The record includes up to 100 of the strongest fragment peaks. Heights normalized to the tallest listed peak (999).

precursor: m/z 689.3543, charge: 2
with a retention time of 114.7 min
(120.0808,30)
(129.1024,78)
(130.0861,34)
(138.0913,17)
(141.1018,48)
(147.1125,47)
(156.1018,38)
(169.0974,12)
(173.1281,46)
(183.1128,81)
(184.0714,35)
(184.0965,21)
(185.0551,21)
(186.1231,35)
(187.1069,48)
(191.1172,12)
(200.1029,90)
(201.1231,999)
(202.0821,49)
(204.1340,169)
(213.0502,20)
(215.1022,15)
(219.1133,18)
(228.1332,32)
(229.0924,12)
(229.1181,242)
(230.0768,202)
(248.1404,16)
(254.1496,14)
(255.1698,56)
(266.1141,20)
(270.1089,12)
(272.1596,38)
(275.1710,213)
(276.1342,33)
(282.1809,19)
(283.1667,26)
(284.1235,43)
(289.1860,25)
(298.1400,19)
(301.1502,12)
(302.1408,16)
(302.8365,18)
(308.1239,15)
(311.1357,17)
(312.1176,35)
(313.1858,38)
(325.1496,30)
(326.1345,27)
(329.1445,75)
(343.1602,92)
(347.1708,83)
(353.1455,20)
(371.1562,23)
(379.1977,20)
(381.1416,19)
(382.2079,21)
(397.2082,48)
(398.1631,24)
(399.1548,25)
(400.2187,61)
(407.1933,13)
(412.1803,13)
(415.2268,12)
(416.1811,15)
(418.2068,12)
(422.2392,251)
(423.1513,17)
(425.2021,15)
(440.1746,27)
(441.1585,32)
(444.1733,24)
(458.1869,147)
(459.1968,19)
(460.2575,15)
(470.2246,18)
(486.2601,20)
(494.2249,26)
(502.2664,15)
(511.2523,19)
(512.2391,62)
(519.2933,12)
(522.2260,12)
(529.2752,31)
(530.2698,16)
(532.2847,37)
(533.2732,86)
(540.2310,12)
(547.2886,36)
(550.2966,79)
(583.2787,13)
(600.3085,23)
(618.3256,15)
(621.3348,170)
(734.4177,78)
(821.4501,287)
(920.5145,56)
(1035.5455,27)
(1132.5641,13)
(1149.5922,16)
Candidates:
  DLNDVSLAQFAGK (almost certain, 99%)
Modified residues: none
Molecular formula: C60H96N16O21
Calculated mass: 1376.6936 Da
Precursor mass error: +0.3 ppm
Matched intensity: 75%
Backbone bonds with an ion: 11 of 12
From protein: Thiol peroxidase (tpx, B4EWJ8)
Taxon: Proteus mirabilis
Stretches of unproven order: D1-L2
Interpreted peaks: immonium F (120.0808) | y_1-H2O (129.1024) | y_1-NH3 (130.0861) | y_1 (147.1125) | y_2-H2O (186.1231) | y_2-NH3 (187.1069) | int FA-CO (191.1172) | int AQ (200.1029) | a_2 (201.1231) | int ND-CO (202.0821) | y_2 (204.1340) | int DV (215.1022) | int FA (219.1133) | int LN (228.1332) | b_2 (229.1181) | int ND (230.0768) | int QF-CO (248.1404) | int SLA-H2O (254.1496) | int SLA (272.1596) | y_3 (275.1710) | int QF (276.1342) | int LAQ (313.1858) | b_3-H2O (325.1496) | b_3-NH3 (326.1345) | int NDV (329.1445) | b_3 (343.1602) | int AQF (347.1708) | int SLAQ (400.2187) | int AQFA (418.2068) | y_4 (422.2392) | b_4-H2O (440.1746) | b_4-NH3 (441.1585) | b_4 (458.1869) | int LAQF (460.2575) | y_5-NH3 (533.2732) | b_5-NH3 (540.2310) | y_5 (550.2966) | y_6 (621.3348) | y_7 (734.4177) | y_8 (821.4501) | y_9 (920.5145) | y_10 (1035.5455) | y_11-NH3 (1132.5641) | y_11 (1149.5922)

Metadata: Organisms in this study: Candida albicans and Proteus mirabilis HI4320. The sample: strain: HI4320; medium: KBM cell culture medium; treatment: none (unconditioned medium); time: 5 h. Peptides were generated by digestion with trypsin. Spectra were acquired on Q Exactive HF.